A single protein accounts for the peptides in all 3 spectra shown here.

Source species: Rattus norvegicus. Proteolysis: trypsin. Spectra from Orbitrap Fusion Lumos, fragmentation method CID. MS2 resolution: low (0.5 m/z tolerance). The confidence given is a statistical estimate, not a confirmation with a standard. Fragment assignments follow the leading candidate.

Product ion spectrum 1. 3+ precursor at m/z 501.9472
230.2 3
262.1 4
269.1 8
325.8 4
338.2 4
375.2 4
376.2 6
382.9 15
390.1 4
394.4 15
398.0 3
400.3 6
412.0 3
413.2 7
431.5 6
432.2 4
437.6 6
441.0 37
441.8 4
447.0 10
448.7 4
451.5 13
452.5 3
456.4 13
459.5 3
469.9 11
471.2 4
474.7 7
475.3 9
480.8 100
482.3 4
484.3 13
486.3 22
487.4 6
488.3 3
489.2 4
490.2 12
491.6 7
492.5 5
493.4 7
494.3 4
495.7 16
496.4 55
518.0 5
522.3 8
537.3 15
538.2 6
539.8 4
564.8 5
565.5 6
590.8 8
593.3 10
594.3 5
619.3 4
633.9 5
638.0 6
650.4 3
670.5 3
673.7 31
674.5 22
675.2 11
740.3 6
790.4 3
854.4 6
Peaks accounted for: [(262.1, "y2"), (375.2, "y3"), (522.3, "y4"), (593.3, "y5"), (740.3, "y6"), (854.4, "y7"), (484.3, "y8++"), (400.3, "b2"), (537.3, "b3"), (650.4, "b4"), (382.9, "b5++"), (456.4, "b6++"), (475.3, "y8-H2O++"), (538.2, "b3 isotope"), (594.3, "y5 isotope")]
Sequence: (tmt)-GLHLNM(ox)AFISR
Confidence: confident, 99%

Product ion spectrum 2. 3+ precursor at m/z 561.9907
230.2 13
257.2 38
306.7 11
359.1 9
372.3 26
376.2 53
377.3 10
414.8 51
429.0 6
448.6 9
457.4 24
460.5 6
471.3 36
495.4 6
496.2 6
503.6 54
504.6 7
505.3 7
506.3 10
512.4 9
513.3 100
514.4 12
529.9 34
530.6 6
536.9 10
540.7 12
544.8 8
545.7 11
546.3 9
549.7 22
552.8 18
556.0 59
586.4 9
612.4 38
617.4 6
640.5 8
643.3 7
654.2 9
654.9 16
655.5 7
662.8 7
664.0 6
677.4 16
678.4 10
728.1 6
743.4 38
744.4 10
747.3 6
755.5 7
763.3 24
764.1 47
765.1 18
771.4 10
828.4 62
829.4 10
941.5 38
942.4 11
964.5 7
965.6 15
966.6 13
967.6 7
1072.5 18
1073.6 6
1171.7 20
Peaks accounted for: [(376.2, "y1"), (513.3, "y2"), (257.2, "y2++"), (612.4, "y3"), (306.7, "y3++"), (743.4, "y4"), (372.3, "y4++"), (429.0, "y5++"), (457.4, "y6++"), (549.7, "y8++"), (359.1, "b1"), (586.4, "b3"), (643.3, "b4"), (771.4, "b5"), (828.4, "b6"), (414.8, "b6++"), (941.5, "b7"), (471.3, "b7++"), (1072.5, "b8"), (536.9, "b8++"), (1171.7, "b9"), (654.9, "b10++"), (556.0, "precursor-H2O+++"), (377.3, "y1 isotope"), (514.4, "y2 isotope"), (744.4, "y4 isotope"), (829.4, "b6 isotope"), (942.4, "b7 isotope"), (1073.6, "b8 isotope")]
Sequence: (tmt)-ENLGQGIMVHK(tmt)
Confidence: confident, 99%

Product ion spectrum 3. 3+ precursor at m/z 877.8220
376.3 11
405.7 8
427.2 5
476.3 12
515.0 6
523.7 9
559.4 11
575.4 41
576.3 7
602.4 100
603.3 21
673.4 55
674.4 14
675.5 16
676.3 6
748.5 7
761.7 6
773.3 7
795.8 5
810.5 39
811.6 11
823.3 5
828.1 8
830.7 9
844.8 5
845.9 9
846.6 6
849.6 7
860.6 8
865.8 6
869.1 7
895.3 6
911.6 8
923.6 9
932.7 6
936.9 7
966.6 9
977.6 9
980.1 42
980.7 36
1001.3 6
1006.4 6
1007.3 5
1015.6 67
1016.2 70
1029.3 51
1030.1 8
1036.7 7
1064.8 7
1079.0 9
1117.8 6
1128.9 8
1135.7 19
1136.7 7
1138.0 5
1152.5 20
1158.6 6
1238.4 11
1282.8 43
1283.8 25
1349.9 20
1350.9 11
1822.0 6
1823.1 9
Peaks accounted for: [(376.3, "y1"), (602.4, "y3"), (673.4, "y4"), (810.5, "y5"), (405.7, "y5++"), (923.6, "y6"), (1036.7, "y7"), (1349.9, "y10"), (675.5, "y10++"), (523.7, "y12+++"), (828.1, "y13++"), (980.7, "y16++"), (1029.3, "y17++"), (1079.0, "y18++"), (1152.5, "y19++"), (476.3, "b2"), (575.4, "b3"), (830.7, "b6"), (977.6, "b7"), (1135.7, "b9"), (1282.8, "b10"), (1822.0, "b15"), (911.6, "b15++"), (980.1, "b16++"), (1015.6, "b17++"), (1128.9, "b19++"), (845.9, "b14-H2O++"), (576.3, "b3 isotope"), (603.3, "y3 isotope"), (674.4, "y4 isotope"), (811.6, "y5 isotope"), (1136.7, "b9 isotope"), (1283.8, "b10 isotope"), (1350.9, "y10 isotope")]
Sequence: (tmt)-VFVPTGFSAFPSELLHAPEK(tmt)
Confidence: confident, 99%

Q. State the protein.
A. Epoxide hydrolase 1 (Ephx1, P07687).

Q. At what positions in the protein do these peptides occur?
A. GLHLNMAFISR (245-255), ENLGQGIMVHK (376-386), VFVPTGFSAFPSELLHAPEK (392-411).

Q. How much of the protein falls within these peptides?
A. covered=42; length=455 residues; coverage=9%